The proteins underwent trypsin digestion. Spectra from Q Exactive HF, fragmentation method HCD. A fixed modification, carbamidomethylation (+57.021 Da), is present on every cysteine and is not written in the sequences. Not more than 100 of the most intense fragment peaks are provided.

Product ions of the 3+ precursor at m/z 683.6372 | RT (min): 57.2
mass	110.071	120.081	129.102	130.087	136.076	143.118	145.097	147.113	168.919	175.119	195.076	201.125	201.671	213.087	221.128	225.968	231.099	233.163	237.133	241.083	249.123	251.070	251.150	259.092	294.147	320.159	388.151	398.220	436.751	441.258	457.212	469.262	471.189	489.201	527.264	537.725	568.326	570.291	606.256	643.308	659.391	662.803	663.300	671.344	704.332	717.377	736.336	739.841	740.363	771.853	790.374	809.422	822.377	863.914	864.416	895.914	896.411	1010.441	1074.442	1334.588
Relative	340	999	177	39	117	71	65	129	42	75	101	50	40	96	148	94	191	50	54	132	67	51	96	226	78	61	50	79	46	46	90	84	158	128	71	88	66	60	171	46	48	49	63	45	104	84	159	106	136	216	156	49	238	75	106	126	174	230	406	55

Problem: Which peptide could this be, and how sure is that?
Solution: EEFTAFLHPEEFDYM[Oxidation]K
Assignment confidence: 99%

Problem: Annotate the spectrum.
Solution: 120.081 = imm F, 1074.442 = y8, 110.071 = imm H, 822.377 = y13++, 259.092 = b2, 771.853 = y12++, 231.099 = a2, 129.102 = y1-H2O, 896.411 = y14++ isotope, 606.256 = y9++, 736.336 = y11++, 790.374 = y13-CH4SO++, 221.128 = int. FT-CO, 241.083 = b2-H2O, 147.113 = y1, 489.201 = y7++, 895.914 = y14++, 136.076 = imm Y, 864.416 = y14-CH4SO++ isotope, 704.332 = y11-CH4SO++, 251.150 = int. LH, 457.212 = y3, 537.725 = y8++, 398.220 = int. FLH, 294.147 = y2, 863.914 = y14-CH4SO++, 249.123 = int. FT, 663.300 = y10++ isotope, 320.159 = int. FTA, 388.151 = b3-H2O, 662.803 = y10++, 130.087 = y1-NH3

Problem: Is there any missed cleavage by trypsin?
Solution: No.

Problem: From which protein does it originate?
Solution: EF-hand domain-containing protein (F2P81_014477, A0A6A4SG01), residues 310 to 325; number of other genes with the same peptide: 2.

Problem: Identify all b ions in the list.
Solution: b2.